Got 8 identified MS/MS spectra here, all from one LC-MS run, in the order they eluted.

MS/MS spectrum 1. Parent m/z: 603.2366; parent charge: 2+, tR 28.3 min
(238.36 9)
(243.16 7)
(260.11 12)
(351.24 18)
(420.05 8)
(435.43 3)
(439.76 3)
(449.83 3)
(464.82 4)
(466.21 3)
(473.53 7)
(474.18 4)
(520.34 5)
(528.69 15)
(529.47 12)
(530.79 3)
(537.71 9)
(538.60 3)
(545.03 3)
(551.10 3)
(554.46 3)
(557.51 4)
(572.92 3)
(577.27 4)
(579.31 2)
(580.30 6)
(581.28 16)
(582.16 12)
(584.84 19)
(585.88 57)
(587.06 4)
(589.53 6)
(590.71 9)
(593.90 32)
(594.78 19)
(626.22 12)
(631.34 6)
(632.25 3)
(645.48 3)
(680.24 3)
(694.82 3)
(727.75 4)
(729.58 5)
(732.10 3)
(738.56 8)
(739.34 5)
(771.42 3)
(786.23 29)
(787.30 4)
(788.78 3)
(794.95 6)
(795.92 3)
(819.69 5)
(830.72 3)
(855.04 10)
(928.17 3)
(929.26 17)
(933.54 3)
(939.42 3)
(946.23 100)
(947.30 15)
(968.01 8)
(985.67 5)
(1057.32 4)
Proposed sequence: MQC(+57.02)C(+57.02)C(+57.02)DLGR(+6.02) [near certain]
Precursor mass error: +2.8 ppm
Intensity explained: 50%
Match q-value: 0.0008
Stretches of unproven order: G8-R9
Fragment ions: y2+ at 238.36, y3+ at 351.24, y4+ at 466.21, y5+ at 626.22, y6+ at 786.23, y7+ at 946.23, y8++ at 537.71, b2+ at 260.11, b3+ at 420.05, b6+ at 855.04, b7+ at 968.01, y7-NH3+ at 929.26, y8-NH3+ at 1057.32, y8-H2O++ at 528.69, precursor-H2O++ at 593.90, y6+ 13C at 787.30, y7+ 13C at 947.30

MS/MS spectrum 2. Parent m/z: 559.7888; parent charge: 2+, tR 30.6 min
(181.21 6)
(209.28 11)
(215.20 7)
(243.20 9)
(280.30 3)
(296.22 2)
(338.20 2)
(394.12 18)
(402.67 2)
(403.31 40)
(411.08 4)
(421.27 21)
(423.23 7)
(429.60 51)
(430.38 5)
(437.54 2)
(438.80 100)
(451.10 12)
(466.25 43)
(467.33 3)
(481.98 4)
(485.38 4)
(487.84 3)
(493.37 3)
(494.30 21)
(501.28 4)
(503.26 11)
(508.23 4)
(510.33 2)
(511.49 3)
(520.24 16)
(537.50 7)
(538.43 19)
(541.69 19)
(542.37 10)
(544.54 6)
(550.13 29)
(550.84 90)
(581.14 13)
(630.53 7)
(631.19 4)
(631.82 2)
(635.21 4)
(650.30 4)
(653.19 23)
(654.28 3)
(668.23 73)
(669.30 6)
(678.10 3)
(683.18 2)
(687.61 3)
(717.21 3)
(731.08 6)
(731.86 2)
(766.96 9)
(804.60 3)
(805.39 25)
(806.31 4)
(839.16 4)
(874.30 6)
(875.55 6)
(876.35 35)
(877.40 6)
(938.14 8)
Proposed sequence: LEAHSDWVR(+6.02) [near certain]
Precursor mass error: +1.7 ppm
Intensity explained: 66%
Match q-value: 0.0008
Stretches of unproven order: none
Fragment ions: y1+ at 181.21, y2+ at 280.30, y3+ at 466.25, y4+ at 581.14, y5+ at 668.23, y6+ at 805.39, y6++ at 403.31, y7+ at 876.35, y7++ at 438.80, y8++ at 503.26, b2+ at 243.20, b4+ at 451.10, b6+ at 653.19, b7+ at 839.16, y5-H2O+ at 650.30, y6-H2O++ at 394.12, y8-H2O++ at 494.30, b3-H2O+ at 296.22, b5-H2O+ at 520.24, b6-H2O+ at 635.21, precursor-H2O++ at 550.84, y3+ 13C at 467.33, b6+ 13C at 654.28, y5+ 13C at 669.30, y6+ 13C at 806.31, y7+ 13C at 877.40

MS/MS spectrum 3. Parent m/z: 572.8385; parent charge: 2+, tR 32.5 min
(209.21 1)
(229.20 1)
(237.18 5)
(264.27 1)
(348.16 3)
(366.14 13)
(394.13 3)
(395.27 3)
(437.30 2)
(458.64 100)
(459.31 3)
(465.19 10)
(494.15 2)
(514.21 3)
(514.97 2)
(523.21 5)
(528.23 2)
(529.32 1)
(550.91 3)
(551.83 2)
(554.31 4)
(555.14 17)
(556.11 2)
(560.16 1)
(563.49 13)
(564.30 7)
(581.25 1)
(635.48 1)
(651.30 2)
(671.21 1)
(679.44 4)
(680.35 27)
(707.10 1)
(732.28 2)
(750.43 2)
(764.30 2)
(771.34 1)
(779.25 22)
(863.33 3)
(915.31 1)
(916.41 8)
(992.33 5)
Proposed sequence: VEHVVSVLEK(+6.02) [near certain]
Precursor mass error: +2.6 ppm
Intensity explained: 70%
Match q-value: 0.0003
Stretches of unproven order: V5-S6
Fragment ions: y6+ at 680.35, y7+ at 779.25, y8+ at 916.41, y8++ at 458.64, y9++ at 523.21, b3+ at 366.14, b4+ at 465.19, b6+ at 651.30, b7+ at 750.43, b8+ at 863.33, b9+ at 992.33, y9-H2O++ at 514.21, b3-H2O+ at 348.16, a4+ at 437.30

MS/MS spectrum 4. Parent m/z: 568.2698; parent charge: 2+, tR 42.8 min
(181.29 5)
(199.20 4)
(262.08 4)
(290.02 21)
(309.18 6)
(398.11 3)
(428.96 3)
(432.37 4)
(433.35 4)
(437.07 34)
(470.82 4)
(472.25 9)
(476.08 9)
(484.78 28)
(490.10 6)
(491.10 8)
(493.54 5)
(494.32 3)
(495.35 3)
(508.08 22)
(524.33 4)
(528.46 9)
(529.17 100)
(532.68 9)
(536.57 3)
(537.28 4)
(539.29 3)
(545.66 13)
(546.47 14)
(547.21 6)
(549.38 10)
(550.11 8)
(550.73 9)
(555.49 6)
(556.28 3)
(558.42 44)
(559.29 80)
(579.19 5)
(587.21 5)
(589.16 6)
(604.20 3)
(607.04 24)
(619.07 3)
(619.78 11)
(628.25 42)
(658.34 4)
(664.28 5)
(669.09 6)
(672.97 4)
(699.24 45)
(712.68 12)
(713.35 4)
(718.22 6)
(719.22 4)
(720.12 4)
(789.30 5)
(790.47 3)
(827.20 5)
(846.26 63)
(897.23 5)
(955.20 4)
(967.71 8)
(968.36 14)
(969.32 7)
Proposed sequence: C(+57.02)EFAVGYQR(+6.02) [near certain]
Precursor mass error: +2.4 ppm
Intensity explained: 58%
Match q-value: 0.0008
Stretches of unproven order: C1-E2, Q8-R9
Fragment ions: y2+ at 309.18, y3+ at 472.25, y4+ at 529.17, y5+ at 628.25, y6+ at 699.24, y7+ at 846.26, b2+ at 290.02, b3+ at 437.07, b4+ at 508.08, b5+ at 607.04, b6+ at 664.28, b7+ at 827.20, b4-H2O+ at 490.10, b5-H2O+ at 589.16, a2+ at 262.08, a5+ at 579.19, precursor-H2O++ at 559.29

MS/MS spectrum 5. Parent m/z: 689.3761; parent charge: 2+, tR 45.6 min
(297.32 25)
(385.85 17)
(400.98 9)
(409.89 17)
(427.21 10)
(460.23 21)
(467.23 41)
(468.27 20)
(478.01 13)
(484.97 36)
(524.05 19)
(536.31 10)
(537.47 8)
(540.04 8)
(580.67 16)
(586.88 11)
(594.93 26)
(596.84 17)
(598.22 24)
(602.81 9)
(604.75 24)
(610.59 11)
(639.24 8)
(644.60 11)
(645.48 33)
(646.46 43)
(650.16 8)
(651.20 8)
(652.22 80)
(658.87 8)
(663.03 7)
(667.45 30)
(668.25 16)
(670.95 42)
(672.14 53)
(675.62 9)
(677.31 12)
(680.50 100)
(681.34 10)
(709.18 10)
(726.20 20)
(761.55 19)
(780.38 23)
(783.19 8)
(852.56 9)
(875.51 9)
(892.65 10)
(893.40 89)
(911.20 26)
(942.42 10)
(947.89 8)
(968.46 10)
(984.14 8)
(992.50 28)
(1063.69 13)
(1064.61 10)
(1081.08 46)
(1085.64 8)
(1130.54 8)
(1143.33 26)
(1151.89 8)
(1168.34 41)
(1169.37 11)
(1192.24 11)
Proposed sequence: NAEAVLQGQGLSGK(+6.02) [near certain]
Precursor mass error: +1.5 ppm
Intensity explained: 45%
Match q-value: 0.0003
Stretches of unproven order: N1-A2, E3-A4, L11-S12, G13-K14
Fragment ions: y4+ at 409.89, y5+ at 467.23, y7+ at 652.22, y8+ at 780.38, y9+ at 893.40, y10+ at 992.50, y12++ at 596.84, b4+ at 385.85, b5+ at 484.97, b6+ at 598.22, b7+ at 726.20, b8+ at 783.19, b9+ at 911.20, b10+ at 968.46, b12+ at 1168.34, b7-NH3+ at 709.18, precursor-H2O++ at 680.50, b12+ 13C at 1169.37

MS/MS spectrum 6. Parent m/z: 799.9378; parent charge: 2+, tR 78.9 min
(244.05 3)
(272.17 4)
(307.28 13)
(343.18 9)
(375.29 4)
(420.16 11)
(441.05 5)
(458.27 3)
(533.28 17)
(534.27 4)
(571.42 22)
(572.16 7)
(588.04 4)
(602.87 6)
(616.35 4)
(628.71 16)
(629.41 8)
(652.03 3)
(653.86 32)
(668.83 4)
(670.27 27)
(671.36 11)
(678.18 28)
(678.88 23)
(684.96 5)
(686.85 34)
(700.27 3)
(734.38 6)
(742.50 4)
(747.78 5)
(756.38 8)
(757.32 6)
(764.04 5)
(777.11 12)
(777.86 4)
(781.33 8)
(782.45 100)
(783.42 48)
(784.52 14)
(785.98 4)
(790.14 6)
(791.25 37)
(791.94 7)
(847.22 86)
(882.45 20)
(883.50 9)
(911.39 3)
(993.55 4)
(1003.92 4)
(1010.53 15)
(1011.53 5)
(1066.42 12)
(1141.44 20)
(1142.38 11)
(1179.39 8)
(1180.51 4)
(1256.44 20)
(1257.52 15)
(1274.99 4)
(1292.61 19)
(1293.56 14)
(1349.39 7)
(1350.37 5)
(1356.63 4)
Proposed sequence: NEVDMQVLHLLGPK(+6.02) [near certain]
Precursor mass error: +1.1 ppm
Intensity explained: 48%
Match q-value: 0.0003
Stretches of unproven order: N1-E2, G12-K14
Fragment ions: y3+ at 307.28, y4+ at 420.16, y5+ at 533.28, y6+ at 670.27, y7+ at 783.42, y8+ at 882.45, y9+ at 1010.53, y10+ at 1141.44, y10++ at 571.42, y11++ at 628.71, y12++ at 678.18, b2+ at 244.05, b3+ at 343.18, b9+ at 1066.42, b10+ at 1179.39, b11+ at 1292.61, y9-NH3+ at 993.55, b4-NH3+ at 441.05, b5-NH3+ at 572.16, b6-NH3+ at 700.27, b8-H2O+ at 911.39, precursor-H2O++ at 791.25, y5+ 13C at 534.27, y6+ 13C at 671.36, y7+ 13C at 784.52, y8+ 13C at 883.50, y9+ 13C at 1011.53, y10+ 13C at 1142.38, b10+ 13C at 1180.51, b11+ 13C at 1293.56

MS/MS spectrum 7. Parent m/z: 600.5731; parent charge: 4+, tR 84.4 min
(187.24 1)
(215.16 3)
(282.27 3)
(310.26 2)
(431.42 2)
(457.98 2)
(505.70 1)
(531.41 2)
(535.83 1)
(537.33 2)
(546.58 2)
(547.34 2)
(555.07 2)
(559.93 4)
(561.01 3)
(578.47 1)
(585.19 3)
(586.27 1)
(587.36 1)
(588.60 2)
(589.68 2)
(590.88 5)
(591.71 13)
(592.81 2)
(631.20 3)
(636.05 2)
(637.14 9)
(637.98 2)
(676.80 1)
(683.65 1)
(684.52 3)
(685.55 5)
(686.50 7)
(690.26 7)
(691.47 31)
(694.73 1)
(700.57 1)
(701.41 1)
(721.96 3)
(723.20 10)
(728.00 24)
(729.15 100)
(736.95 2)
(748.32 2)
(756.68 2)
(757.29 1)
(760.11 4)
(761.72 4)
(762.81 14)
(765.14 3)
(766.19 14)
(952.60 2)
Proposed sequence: LTLYDIAHTPGVAADLSHIETR(+6.02) [near certain]
Precursor mass error: +1.9 ppm
Intensity explained: 69%
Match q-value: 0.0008
Stretches of unproven order: D5-T9, P10-G11, A13-D15, L16-E20, T21-R22
Fragment ions: y2+ at 282.27, y7++ at 431.42, y10++ at 559.93, y13++ at 686.50, y18+++ at 637.14, y19+++ at 691.47, y20+++ at 729.15, y21+++ at 762.81, b2+ at 215.16, b11++ at 591.71, y14-H2O++ at 728.00, y20-H2O+++ at 723.20

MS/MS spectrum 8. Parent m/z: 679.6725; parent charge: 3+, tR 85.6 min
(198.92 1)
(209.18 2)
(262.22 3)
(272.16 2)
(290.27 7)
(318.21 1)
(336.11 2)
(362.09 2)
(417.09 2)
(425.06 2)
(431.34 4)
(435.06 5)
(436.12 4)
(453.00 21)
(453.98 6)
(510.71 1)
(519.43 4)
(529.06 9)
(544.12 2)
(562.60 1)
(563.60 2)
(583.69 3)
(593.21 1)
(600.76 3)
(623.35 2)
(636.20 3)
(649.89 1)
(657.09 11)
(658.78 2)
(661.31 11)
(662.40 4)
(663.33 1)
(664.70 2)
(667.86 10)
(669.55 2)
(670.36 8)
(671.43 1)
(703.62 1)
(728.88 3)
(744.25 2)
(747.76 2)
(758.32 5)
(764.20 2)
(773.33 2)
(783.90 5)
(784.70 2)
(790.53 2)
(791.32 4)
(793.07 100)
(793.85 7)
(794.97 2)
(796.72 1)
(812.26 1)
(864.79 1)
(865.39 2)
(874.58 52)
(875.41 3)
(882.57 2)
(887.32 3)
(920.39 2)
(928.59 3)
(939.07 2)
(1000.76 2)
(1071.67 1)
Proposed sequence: C(+57.02)EYPAAC(+57.02)NALETLLIHR(+6.02) [near certain]
Precursor mass error: +2.0 ppm
Intensity explained: 62%
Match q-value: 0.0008
Stretches of unproven order: C1-E2, P4-L10, I15-R17
Fragment ions: y3+ at 431.34, y4+ at 544.12, y5+ at 657.09, y6+ at 758.32, y7+ at 887.32, y14++ at 793.07, y14+++ at 529.06, y15++ at 874.58, b3+ at 453.00, y14-H2O++ at 783.90, y15-H2O++ at 865.39, b3-H2O+ at 435.06, b3+ 13C at 453.98

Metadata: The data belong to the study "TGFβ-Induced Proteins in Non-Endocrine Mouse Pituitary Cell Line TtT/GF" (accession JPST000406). Species: Mus musculus. Sample details: strain: TtT/GF; material: cultured cells; silac mix: vehicle (light) and TGFβ (heavy); fraction: fraction 8. Proteins were digested with trypsin. MS/MS acquired on LTQ Orbitrap. MS2 resolution: low (0.5 m/z tolerance).